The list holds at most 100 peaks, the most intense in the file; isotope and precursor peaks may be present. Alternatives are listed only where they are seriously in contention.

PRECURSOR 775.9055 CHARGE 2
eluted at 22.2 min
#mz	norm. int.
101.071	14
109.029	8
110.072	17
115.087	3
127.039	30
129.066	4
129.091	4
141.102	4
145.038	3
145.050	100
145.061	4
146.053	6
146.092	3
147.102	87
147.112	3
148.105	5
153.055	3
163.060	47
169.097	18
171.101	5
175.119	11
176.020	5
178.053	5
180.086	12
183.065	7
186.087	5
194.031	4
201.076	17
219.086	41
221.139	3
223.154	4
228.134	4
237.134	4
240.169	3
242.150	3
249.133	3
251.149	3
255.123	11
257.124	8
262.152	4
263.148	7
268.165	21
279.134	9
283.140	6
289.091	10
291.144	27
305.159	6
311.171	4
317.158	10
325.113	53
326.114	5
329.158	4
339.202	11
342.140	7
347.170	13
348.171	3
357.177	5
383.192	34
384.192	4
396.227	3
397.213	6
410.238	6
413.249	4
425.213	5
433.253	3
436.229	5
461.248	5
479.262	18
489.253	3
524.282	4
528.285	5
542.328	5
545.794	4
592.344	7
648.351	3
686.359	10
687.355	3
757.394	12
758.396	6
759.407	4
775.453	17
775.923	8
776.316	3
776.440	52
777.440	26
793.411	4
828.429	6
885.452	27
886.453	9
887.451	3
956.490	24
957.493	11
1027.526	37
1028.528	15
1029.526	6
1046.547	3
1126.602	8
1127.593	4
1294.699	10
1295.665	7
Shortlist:
1) AGQPAVAAGAAGTGPAGAR (confidence 99%)
Modified residues: none; Intensity explained: 20%; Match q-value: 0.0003; Taxon: Chlamydomonas reinhardtii
Identified fragments: 101.071 [a2], 129.066 [b2], 175.119 [y1], 257.124 [b3], 425.213 [b5], 524.282 [b6], 528.285 [y6], 648.351 [b8-H2O], 686.359 [y8], 757.394 [y9], 758.396 [y9 iso1], 828.429 [y10], 885.452 [y11], 886.453 [y11 iso1], 887.451 [y11 iso2], 956.490 [y12], 957.493 [y12 iso1], 1027.526 [y13], 1028.528 [y13 iso1], 1029.526 [y13 iso2], 1126.602 [y14]

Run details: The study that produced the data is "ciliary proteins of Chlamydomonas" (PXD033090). This sample is of Chlamydomonas reinhardtii origin. The digestion used trypsin. Instrument: Q Exactive HF (fragmentation by HCD).